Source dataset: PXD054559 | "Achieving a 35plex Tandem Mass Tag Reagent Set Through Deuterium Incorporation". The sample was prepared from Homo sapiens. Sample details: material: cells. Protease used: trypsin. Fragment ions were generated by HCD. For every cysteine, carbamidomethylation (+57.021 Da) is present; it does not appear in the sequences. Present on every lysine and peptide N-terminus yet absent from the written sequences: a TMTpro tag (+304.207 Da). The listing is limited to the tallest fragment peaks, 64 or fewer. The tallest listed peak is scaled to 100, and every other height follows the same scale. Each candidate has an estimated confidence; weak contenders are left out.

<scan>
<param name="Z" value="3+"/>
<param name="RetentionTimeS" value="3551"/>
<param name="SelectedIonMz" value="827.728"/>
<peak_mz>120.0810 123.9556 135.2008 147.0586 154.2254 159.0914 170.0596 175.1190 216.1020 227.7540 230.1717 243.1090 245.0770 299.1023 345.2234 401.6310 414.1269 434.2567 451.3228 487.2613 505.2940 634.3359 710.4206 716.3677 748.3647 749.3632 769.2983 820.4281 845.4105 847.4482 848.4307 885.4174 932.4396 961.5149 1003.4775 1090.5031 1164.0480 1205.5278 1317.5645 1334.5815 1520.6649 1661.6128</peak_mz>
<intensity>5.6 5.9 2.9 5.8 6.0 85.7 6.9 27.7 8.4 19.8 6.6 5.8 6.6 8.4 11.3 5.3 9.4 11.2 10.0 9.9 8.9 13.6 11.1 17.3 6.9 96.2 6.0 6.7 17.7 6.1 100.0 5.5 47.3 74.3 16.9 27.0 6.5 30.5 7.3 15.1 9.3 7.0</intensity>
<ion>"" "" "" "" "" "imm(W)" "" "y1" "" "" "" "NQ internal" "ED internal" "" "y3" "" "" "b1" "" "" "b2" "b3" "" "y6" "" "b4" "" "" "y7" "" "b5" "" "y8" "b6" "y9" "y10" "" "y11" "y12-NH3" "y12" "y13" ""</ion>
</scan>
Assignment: EAEDVIWEDSASENQEGLR
Reliability: secure
Mods: only the fixed ones
Molecular formula: C98[13C]7H162N26[15N]2O41
Theoretical neutral mass: 2480.1628 Da
Explained intensity: 79%
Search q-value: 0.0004
Source protein: Ribonuclease H2 subunit A (RNASEH2A, O75792)
Precursor neutral mass: 2480.162 Da